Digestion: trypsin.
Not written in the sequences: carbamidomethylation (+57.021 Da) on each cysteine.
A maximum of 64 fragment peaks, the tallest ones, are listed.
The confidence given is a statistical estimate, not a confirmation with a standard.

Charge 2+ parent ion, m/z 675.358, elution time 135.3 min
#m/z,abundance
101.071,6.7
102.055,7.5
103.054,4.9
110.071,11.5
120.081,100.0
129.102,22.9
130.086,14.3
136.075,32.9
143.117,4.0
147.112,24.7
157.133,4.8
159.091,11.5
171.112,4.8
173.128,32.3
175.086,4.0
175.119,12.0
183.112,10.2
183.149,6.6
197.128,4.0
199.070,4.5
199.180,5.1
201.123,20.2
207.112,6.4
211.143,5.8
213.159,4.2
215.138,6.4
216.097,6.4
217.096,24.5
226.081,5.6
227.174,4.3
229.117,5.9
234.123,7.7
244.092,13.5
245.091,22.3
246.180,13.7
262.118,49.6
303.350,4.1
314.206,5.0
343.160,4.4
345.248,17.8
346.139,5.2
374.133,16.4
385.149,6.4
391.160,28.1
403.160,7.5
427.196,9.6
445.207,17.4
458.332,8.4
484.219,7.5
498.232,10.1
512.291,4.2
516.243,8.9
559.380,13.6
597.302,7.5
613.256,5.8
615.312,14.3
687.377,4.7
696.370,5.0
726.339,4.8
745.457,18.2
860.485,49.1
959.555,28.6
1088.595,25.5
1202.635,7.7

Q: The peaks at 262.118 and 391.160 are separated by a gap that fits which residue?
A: Measured gap 129.042 versus residue mass 129.043: a match to glutamate (E).

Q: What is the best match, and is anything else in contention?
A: FNEVDWTLVVK (confidence 0.99)

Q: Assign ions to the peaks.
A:
147.112 y1 +K
246.180 y2 +V
345.248 y3 +V
458.332 y4 +L
559.380 y5 +T
745.457 y6 +W
860.485 y7 +D
959.555 y8 +V
1088.595 y9 +E
1202.635 y10 +N
262.118 b2 +FN
391.160 b3 +E
129.102 y1-H2O
130.086 y1-NH3
245.091 b2-NH3
374.133 b3-NH3
234.123 a2
197.128 internal-TL-H2O
201.123 internal-EV-CO
213.159 internal-LV
215.138 internal-TL
216.097 internal-NE-CO
226.081 internal-NE-H2O
229.117 internal-EV
244.092 internal-NE
314.206 internal-TLV
343.160 internal-NEV
385.149 internal-DWT-H2O
403.160 internal-DWT
516.243 internal-DWTL
102.055 E immonium
120.081 F immonium
159.091 W immonium

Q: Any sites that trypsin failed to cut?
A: No.